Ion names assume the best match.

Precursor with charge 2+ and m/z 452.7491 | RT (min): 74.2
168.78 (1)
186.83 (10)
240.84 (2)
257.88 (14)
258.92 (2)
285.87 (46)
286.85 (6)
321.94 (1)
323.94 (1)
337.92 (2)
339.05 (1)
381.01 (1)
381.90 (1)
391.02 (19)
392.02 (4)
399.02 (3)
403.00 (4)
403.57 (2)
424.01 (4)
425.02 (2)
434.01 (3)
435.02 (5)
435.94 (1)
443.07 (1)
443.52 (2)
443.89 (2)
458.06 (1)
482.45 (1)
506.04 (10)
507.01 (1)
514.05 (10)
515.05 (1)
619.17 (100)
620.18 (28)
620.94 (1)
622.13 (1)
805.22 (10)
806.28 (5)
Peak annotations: {"391.02": "y3+ +PFK", "506.04": "y4+ +D", "619.17": "y5+ +L", "805.22": "y6+ +W", "403.00": "y6++", "285.87": "b2+ +VW", "399.02": "b3+ +L", "514.05": "b4+ +D", "257.88": "a2+", "392.02": "y3+ 13C", "507.01": "y4+ 13C", "515.05": "b4+ 13C", "620.18": "y5+ 13C", "806.28": "y6+ 13C"}
Best hit: VWLDPFK
Estimated confidence: 0.95
Alternatives: none
PTMs: none
Formula: C46H65N9O10
Cleavages seen: 4 of 6
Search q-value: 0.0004
Residues the ladder does not order: P5-K7

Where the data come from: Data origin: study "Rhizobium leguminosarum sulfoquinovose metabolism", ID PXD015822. Sample source (organism): Rhizobium cf. leguminosarum. Sample details: material: whole cell lysate; treatment: sulfoquinovose. Digestion was done with trypsin. Which instrument and fragmentation? LTQ Orbitrap Elite and CID. Fragment m/z values are accurate only to about 0.5.